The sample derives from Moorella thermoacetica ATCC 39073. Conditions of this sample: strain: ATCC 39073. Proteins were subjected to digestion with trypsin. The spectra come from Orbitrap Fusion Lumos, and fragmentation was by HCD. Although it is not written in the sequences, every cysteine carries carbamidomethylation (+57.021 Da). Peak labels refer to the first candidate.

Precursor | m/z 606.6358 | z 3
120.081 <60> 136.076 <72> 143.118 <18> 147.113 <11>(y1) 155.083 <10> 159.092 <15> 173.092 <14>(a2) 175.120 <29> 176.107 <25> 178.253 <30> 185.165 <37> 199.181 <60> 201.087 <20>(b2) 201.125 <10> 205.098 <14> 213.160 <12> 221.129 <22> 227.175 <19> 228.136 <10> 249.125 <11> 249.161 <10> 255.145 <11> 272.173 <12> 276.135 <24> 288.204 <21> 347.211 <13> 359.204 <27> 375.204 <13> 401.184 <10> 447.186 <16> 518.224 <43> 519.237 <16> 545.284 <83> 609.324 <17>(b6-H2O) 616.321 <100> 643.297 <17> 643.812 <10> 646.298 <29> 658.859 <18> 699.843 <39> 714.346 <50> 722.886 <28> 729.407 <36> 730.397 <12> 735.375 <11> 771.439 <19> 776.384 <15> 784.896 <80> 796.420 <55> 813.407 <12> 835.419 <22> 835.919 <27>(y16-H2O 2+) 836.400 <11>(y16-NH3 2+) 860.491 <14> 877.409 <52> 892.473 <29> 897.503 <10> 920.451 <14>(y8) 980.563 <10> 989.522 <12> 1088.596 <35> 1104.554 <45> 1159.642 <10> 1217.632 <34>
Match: EALIEAAAEGDDELLMK 0.60
Measured neutral mass: 1816.886 Da